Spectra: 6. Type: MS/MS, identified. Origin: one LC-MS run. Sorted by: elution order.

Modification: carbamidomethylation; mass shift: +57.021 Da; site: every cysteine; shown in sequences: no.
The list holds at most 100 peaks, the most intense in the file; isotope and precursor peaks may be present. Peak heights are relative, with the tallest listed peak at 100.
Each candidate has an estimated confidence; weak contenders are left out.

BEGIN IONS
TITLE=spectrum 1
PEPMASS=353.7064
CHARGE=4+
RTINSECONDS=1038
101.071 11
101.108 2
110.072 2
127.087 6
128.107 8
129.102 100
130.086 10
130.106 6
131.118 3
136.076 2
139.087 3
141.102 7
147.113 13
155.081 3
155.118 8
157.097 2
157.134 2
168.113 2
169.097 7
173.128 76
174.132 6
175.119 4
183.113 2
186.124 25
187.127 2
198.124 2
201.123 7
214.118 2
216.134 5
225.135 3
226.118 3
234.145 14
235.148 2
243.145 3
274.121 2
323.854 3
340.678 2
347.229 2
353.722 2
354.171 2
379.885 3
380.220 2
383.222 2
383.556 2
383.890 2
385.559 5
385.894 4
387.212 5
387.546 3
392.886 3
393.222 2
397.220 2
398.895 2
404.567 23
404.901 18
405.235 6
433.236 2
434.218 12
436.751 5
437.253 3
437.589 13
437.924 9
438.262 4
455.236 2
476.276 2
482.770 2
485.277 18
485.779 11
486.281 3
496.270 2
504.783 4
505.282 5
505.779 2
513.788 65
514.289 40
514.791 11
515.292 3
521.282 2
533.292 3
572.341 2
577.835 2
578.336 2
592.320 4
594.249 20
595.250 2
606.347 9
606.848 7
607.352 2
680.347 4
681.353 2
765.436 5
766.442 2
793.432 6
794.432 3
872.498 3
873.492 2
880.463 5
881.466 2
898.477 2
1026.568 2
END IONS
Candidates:
1) TVGKGPGSRPQISK, probability 0.99
PTMs: none
Formula: C60H106N20O19
Calculated mass: 1410.7943 Da
Intensity explained: 77%
Bond coverage: 10 of 13
Observed mass: 1410.796 Da
What each peak is:
129.10 → y1-H2O
173.13 → a2
513.79 → y10++
514.29 → y10++ 13C
186.12 → GK internal
404.57 → y12+++
404.90 → y12+++ 13C
485.28 → y9++
234.15 → y2
147.11 → y1
437.59 → y13+++
514.79 → y10++ 13C2
101.07 → imm. Q
485.78 → y9++ 13C
130.09 → y1-NH3
606.35 → y12++
437.92 → y13+++ 13C
201.12 → b2
606.85 → y12++ 13C
130.11 → y1-H2O 13C
174.13 → a2 13C
127.09 → GP-CO internal
405.24 → y12+++ 13C2
436.75 → y8++
385.56 → y11+++
216.13 → y2-H2O
385.89 → y11+++ 13C
504.78 → y10-H2O++
438.26 → y13+++ 13C2
872.50 → y8
226.12 → PQ internal
243.15 → GKG internal
437.25 → y8++ 13C
155.08 → GP internal
486.28 → y9++ 13C2
515.29 → y10++ 13C3
533.29 → b11++
323.85 → y9+++
577.84 → y11++
572.34 → y5
183.11 → b2-H2O
187.13 → GK internal 13C
476.28 → y9-H2O++
578.34 → y11++ 13C
607.35 → y12++ 13C2
347.23 → y3
157.10 → VG internal
101.11 → imm. K
235.15 → y2 13C
198.12 → PQ-CO internal
1026.57 → y10

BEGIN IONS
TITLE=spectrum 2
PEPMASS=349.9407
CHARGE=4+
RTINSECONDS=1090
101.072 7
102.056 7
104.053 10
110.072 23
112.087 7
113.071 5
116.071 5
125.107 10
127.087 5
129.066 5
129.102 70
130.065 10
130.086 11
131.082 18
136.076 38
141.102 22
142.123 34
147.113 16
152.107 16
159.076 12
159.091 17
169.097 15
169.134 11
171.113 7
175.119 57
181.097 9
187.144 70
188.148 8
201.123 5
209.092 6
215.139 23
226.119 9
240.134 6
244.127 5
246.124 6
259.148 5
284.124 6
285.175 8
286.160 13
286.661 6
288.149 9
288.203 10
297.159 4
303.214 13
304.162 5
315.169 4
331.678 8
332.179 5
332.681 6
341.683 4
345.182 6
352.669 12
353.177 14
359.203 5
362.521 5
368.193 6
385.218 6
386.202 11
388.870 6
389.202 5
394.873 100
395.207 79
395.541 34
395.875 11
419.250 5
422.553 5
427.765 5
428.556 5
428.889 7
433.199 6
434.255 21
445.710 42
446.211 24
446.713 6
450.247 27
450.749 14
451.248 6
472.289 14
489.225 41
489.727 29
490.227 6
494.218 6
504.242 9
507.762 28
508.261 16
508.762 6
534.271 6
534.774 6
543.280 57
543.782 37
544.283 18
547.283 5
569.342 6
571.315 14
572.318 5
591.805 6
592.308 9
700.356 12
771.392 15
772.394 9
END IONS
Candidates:
1) LTPADKAEHMKR, probability 0.99
PTMs: none
Formula: C59H101N19O18S
Calculated mass: 1395.7293 Da
Intensity explained: 56%
Bond coverage: 11 of 11
Observed mass: 1395.734 Da
What each peak is:
394.87 → y10+++
395.21 → y10+++ 13C
187.14 → a2
175.12 → y1
543.28 → y9++
543.78 → y9++ 13C
395.54 → y10+++ 13C2
507.76 → y8++
450.25 → y7++
215.14 → b2
110.07 → imm. H
141.10 → PA-CO internal
434.26 → y3
544.28 → y9++ 13C2
508.26 → y8++ 13C
771.39 → y6
169.10 → PA internal
571.32 → y4
450.75 → y7++ 13C
286.16 → y4++
303.21 → y2
700.36 → y5
386.20 → y6++
395.88 → y10+++ 13C3
104.05 → imm. M
772.39 → y6 13C
592.31 → y10++ 13C
188.15 → a2 13C
428.89 → y11+++ 13C
112.09 → imm. R-NH3
102.06 → imm. E
591.81 → y10++
534.27 → y9-H2O++
451.25 → y7++ 13C2
284.12 → PAD internal
286.66 → y4++ 13C
508.76 → y8++ 13C2
534.77 → y9-H2O++ 13C
428.56 → y11+++
572.32 → y4 13C
244.13 → DK internal
362.52 → y9+++

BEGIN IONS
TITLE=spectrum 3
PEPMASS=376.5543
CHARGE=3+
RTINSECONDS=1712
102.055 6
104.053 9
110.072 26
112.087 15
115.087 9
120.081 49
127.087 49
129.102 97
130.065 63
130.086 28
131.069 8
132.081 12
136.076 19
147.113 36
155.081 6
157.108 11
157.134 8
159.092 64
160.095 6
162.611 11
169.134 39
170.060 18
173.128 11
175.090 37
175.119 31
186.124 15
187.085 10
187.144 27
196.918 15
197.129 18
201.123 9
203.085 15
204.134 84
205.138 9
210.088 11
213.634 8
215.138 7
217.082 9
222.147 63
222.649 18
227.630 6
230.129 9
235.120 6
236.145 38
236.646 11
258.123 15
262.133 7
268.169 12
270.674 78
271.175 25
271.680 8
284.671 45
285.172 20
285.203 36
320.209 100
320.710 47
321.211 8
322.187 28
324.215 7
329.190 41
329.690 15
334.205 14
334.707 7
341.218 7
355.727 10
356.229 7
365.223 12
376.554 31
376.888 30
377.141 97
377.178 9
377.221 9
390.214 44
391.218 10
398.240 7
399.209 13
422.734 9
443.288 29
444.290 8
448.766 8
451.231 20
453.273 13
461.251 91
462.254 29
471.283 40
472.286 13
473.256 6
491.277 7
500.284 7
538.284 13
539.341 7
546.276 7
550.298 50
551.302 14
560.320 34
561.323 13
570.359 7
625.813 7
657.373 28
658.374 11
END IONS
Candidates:
1) RKWPVAWGK, probability 0.99
PTMs: none
Formula: C55H82N16O10
Calculated mass: 1126.6400 Da
Intensity explained: 44%
Bond coverage: 7 of 8
Observed mass: 1126.641 Da
What each peak is:
129.10 → y1-H2O
461.25 → y4
204.13 → y2
159.09 → imm. W
284.67 → b4++
390.21 → y3
329.19 → y6++
471.28 → b3
236.15 → b3++
285.20 → b2
147.11 → y1
560.32 → y5
376.55 → prec+++
376.89 → prec+++ 13C
462.25 → y4 13C
443.29 → a3
657.37 → y6
130.09 → y1-NH3
285.17 → b4++ 13C
186.12 → y2-H2O
112.09 → imm. R-NH3
329.69 → y6++ 13C
334.21 → b5++
472.29 → b3 13C
453.27 → b3-H2O
561.32 → y5 13C
236.65 → b3++ 13C
658.37 → y6 13C
391.22 → y3 13C
205.14 → y2 13C
377.22 → prec+++ 13C2
444.29 → a3 13C
491.28 → b8++
334.71 → b5++ 13C
160.10 → imm. W 13C
227.63 → b3-NH3++

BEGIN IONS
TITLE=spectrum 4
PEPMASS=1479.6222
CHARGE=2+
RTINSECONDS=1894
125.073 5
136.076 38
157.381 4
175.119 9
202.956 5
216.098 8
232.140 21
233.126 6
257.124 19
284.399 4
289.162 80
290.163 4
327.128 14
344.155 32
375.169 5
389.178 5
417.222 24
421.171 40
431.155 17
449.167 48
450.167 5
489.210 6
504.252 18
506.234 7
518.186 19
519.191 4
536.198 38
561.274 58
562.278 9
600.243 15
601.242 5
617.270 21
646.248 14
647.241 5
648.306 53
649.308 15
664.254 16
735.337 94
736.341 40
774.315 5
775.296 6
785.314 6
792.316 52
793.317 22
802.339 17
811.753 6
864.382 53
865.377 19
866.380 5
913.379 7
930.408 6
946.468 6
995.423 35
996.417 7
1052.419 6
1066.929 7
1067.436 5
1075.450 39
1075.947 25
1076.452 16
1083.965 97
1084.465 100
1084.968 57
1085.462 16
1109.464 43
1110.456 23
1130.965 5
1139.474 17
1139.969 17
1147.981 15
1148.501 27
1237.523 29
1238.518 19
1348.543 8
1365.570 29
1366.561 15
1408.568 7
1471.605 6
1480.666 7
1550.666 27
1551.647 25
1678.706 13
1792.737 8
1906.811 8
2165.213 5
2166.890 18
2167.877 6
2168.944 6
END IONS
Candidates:
1) (-17.03)-QSSYSQQPYNNQGQQQNMESSGSQGGR, probability 0.99
PTMs: cyclisation to pyroglutamate on the N-terminus
Formula: C117H176N40O49S
Calculated mass: 2957.2231 Da
Intensity explained: 83%
Bond coverage: 20 of 26
Observed mass: 2957.230 Da
What each peak is:
1084.47 → y20++ 13C
1083.97 → y20++
735.34 → y8
289.16 → y3
561.27 → y6
1084.97 → y20++ 13C2
864.38 → y9
648.31 → y7
792.32 → b7
449.17 → b4
1109.46 → y11
736.34 → y8 13C
421.17 → a4
1075.45 → y20-NH3++
136.08 → imm. Y
536.20 → b5
995.42 → y10
344.16 → SQQ internal
1237.52 → y12
1365.57 → y13
1550.67 → y15
1075.95 → y20-NH3++ 13C
417.22 → y4
793.32 → b7 13C
617.27 → PYNNQ internal
232.14 → y2
257.12 → QQ internal
518.19 → b5-H2O
1238.52 → y12 13C
504.25 → y5
1139.47 → y21-NH3++
1139.97 → y21-NH3++ 13C
431.16 → b4-H2O
1085.46 → y20++ 13C3
1076.45 → y20-NH3++ 13C2
664.25 → b6
1147.98 → y21++
649.31 → y7 13C
646.25 → b6-H2O
1678.71 → y16
175.12 → y1
562.28 → y6 13C
1348.54 → y13-NH3
1906.81 → y18
216.10 → SQ internal
1408.57 → b12
775.30 → b7-NH3
489.21 → PYNN internal
1052.42 → b9
375.17 → PYN internal
450.17 → b4 13C
774.32 → b7-H2O
290.16 → y3 13C
519.19 → b5-H2O 13C

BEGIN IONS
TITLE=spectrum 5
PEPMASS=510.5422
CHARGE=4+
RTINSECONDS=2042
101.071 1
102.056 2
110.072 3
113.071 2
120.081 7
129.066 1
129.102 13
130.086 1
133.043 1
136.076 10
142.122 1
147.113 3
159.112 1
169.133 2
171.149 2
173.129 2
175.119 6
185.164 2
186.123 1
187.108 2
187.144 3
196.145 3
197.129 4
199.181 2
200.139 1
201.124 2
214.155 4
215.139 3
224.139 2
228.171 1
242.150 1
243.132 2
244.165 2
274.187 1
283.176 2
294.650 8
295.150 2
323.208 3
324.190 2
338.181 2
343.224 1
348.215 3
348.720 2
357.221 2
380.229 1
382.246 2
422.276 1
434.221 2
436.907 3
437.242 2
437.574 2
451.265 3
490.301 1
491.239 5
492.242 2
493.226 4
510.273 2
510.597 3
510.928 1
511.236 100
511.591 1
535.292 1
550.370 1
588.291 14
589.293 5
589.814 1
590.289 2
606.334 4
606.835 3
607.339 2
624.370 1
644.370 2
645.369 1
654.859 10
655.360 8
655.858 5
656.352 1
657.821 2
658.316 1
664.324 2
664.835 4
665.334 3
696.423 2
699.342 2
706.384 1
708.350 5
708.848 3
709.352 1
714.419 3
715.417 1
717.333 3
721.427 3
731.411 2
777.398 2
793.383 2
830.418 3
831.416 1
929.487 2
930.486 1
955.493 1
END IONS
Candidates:
1) QIVVKYPPGKVIEPGCVR, probability 0.99
PTMs: only the fixed ones
Formula: C93H155N25O24S
Calculated mass: 2038.1398 Da
Intensity explained: 39%
Bond coverage: 11 of 17
Observed mass: 2038.140 Da
What each peak is:
588.29 → y5
136.08 → imm. Y
654.86 → y12++
294.65 → y5++
655.36 → y12++ 13C
175.12 → y1
589.29 → y5 13C
655.86 → y12++ 13C2
491.24 → y4
214.16 → a2
606.33 → y11++
714.42 → b6-NH3
830.42 → y7
215.14 → IE-CO internal
606.84 → y11++ 13C
717.33 → y6
436.91 → y12+++
323.21 → b3-H2O
357.22 → b6-H2O++
295.15 → y5++ 13C
102.06 → imm. E
437.24 → y12+++ 13C
437.57 → y12+++ 13C2
434.22 → y3
224.14 → b2-H2O
382.25 → PGKV internal
929.49 → y8
607.34 → y11++ 13C2
283.18 → PGK internal
492.24 → y4 13C
243.13 → IE internal
324.19 → b3-NH3
133.04 → imm. C(cam)
422.28 → b4-H2O
930.49 → y8 13C
380.23 → PPGK internal
715.42 → b6-NH3 13C
186.12 → GK internal
624.37 → PGKVIE internal
274.19 → y2
228.17 → VK internal
490.30 → VVKY internal
550.37 → b5-H2O
101.07 → a1
831.42 → y7 13C
242.15 → b2

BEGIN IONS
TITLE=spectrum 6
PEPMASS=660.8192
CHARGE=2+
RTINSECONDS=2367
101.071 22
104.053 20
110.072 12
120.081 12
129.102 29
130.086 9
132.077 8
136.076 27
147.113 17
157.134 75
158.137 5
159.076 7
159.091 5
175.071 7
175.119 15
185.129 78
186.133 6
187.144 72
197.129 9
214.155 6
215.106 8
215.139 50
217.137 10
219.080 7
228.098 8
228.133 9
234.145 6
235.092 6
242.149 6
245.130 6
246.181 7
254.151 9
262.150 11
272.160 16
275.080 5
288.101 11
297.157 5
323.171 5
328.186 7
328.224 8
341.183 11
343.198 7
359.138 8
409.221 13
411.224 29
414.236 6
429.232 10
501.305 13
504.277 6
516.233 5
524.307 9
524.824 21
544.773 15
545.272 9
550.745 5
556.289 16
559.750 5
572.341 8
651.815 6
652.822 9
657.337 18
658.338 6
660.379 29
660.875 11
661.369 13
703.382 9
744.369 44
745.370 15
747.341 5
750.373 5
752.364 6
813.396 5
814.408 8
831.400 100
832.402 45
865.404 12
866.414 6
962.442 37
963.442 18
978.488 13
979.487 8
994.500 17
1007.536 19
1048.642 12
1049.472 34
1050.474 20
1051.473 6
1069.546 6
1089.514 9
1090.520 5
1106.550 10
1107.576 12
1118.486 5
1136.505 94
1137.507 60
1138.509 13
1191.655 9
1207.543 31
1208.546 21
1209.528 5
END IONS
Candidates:
1) IASSMSSTFFSR, probability 0.99
PTMs: none
Formula: C57H89N15O19S
Calculated mass: 1319.6180 Da
Intensity explained: 54%
Bond coverage: 11 of 11
Observed mass: 1319.624 Da
What each peak is:
831.40 → y7
1136.51 → y10
185.13 → b2
157.13 → a2
1137.51 → y10 13C
832.40 → y7 13C
744.37 → y6
962.44 → y8
1049.47 → y9
1207.54 → y11
1208.55 → y11 13C
1050.47 → y9 13C
104.05 → imm. M
963.44 → y8 13C
657.34 → y5
272.16 → b3
556.29 → y4
175.12 → y1
745.37 → y6 13C
409.22 → y3
1138.51 → y10 13C2
120.08 → imm. F
262.15 → y2
341.18 → b4-H2O
254.15 → b3-H2O
219.08 → SM internal
159.08 → AS internal
175.07 → SS internal
186.13 → b2 13C
658.34 → y5 13C
651.82 → prec-H2O++
1051.47 → y9 13C2
1118.49 → y10-H2O
747.34 → b8-H2O
813.40 → y7-H2O
559.75 → y10-H2O++
516.23 → y9-H2O++
158.14 → a2 13C

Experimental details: Organism of origin: Homo sapiens. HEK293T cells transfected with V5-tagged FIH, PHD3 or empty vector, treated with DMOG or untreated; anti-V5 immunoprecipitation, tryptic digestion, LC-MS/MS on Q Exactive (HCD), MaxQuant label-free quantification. Conditions of this sample: strain: HEK293T; medium: DMEM with 10% fetal calf serum and 2 mM glutamine; method: Q Exactive, HCD, label-free. Proteins were digested with trypsin. Fragmentation mode: HCD.